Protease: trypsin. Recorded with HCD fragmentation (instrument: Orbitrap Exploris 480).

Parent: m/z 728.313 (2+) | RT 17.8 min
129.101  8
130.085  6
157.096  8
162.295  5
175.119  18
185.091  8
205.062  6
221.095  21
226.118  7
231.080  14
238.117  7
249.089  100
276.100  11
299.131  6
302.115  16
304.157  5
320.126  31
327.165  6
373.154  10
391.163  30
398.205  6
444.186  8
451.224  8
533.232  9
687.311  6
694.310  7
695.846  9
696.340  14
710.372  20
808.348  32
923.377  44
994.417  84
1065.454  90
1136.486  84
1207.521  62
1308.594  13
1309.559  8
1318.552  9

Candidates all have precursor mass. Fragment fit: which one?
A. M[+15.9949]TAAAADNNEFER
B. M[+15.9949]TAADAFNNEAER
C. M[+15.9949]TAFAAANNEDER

Answer: A
Matching b and y ions: 15 for A, 10 for B and 7 for C.

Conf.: high
Fragment annotation: 175.119: y1, 185.091: b2-CH4SO, 221.095: a2, 231.080: b2-H2O, 249.089: b2, 302.115: b3-H2O, 304.157: y2, 320.126: b3, 327.165: b4-CH4SO, 373.154: b4-H2O, 391.163: b4, 444.186: b5-H2O, 451.224: y3, 533.232: b6, 694.310: y5, 808.348: y6, 923.377: y7, 994.417: y8, 1065.454: y9, 1136.486: y10, 1207.521: y11, 1308.594: y12